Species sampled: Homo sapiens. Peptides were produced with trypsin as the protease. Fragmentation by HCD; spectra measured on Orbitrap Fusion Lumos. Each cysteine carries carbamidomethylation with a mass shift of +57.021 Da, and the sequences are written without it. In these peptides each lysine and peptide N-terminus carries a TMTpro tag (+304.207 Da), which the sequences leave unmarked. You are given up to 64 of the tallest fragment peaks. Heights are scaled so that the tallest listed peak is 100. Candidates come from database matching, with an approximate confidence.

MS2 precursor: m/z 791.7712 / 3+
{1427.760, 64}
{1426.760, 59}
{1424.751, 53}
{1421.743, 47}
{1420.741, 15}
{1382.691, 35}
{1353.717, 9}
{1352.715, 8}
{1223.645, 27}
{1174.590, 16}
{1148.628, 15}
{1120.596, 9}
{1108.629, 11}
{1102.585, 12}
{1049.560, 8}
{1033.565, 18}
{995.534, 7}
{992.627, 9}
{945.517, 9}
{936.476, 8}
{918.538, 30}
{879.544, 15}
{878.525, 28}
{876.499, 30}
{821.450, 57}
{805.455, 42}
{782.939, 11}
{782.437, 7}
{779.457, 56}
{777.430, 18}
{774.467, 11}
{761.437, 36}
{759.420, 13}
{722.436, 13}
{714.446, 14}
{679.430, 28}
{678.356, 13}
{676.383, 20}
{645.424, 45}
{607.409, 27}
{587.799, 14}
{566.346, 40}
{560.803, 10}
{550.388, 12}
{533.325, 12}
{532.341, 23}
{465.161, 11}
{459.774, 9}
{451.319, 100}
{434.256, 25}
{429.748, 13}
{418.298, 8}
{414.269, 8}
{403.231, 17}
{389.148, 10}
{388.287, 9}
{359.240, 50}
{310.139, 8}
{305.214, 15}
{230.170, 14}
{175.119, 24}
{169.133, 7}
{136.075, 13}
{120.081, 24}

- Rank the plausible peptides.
  1. GGILCIDSFDIVGDGVK (confident, 99%)

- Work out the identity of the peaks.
  451.32 y1, 550.39 y2, 607.41 y3, 722.44 y4, 779.46 y5, 878.53 y6, 532.34 b3, 645.42 b4, 805.46 b5, 918.54 b6, 1033.57 b7, 1120.60 b8, 1382.69 b10, 1102.59 b8-H2O, 389.15 int(CID), 465.16 int(DSFD), 120.08 immonium F, 305.21 intact tag

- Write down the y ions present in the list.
  y1, y2, y3, y4, y5 and y6.

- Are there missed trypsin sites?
  No missed sites.

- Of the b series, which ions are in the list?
  b3, b4, b5, b6, b7, b8 and b10.

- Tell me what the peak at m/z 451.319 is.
  At m/z 451.319 the ion is y1, which denotes the last residue (K), charge 1+.